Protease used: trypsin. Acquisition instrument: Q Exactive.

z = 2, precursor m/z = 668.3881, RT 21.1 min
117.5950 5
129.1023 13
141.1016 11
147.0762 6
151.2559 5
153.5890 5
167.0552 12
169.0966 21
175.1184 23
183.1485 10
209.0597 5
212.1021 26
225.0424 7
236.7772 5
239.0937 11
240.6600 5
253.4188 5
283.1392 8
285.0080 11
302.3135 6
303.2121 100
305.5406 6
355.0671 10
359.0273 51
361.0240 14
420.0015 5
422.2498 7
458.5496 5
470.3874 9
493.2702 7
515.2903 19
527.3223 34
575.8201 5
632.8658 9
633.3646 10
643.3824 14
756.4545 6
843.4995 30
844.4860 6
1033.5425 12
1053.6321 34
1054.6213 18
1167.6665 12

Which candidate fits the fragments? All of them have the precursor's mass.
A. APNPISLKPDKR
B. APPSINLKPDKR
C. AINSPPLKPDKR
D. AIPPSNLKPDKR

A; APNPISLKPDKR.

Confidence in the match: firm, 99%
Explained peaks:
mz,ion
141.1016,a2
169.0966,b2
175.1184,y1
212.1021,int. PN
283.1392,b3
303.2121,y2
422.2498,y7(2+)
493.2702,b5
515.2903,y4
527.3223,y9(2+)
575.8201,y10-NH3(2+)
632.8658,y11(2+)
633.3646,y11(2+)+i
643.3824,y5
756.4545,y6
843.4995,y7
1033.5425,b10
1053.6321,y9
1167.6665,y10